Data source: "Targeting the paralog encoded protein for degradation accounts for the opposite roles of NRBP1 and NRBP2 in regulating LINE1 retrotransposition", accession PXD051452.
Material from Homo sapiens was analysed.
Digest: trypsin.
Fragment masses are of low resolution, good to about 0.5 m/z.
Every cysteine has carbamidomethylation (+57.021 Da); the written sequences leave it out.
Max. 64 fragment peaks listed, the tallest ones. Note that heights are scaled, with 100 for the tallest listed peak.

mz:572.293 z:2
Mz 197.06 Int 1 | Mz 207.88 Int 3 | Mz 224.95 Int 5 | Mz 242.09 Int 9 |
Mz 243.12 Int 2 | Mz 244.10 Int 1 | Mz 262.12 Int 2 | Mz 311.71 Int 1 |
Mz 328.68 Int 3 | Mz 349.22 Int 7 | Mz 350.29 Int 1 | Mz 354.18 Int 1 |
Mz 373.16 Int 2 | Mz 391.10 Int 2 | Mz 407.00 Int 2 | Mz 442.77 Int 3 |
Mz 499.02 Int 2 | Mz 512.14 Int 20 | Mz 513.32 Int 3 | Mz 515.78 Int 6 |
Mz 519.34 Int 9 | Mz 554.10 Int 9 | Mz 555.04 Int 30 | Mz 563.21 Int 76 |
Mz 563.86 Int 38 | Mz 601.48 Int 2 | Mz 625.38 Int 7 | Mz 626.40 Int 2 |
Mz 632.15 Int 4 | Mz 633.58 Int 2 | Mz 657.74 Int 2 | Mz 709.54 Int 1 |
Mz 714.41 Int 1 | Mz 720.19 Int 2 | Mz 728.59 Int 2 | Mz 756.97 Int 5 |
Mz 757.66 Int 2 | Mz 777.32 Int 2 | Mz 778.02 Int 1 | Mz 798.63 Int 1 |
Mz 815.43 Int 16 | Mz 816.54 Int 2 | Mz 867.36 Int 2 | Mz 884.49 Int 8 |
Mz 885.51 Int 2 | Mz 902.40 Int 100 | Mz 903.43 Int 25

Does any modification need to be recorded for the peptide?
The answer is yes: oxidation to kynurenine on W4.

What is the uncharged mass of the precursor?
By the relation M = (m/z − 1.00728) × 2, M is 1142.571 Da.

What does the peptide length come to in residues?
Length: 9 residues.

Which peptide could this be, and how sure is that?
{"LQSW[+3.9949]LYSSR": "high, 90%"}

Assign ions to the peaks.
224.95 b2-17, 242.09 b2, 262.12 y2, 349.22 y3, 350.29 y3 iso1, 442.77 y7-18^2, 512.14 y4, 513.32 y4 iso1, 515.78 y8^2, 519.34 b4, 563.21 precursor-18^2, 625.38 y5, 626.40 y5 iso1, 632.15 b5, 815.43 y6, 816.54 y6 iso1, 884.49 y7-18, 885.51 y7-18 iso1, 902.40 y7, 903.43 y7 iso1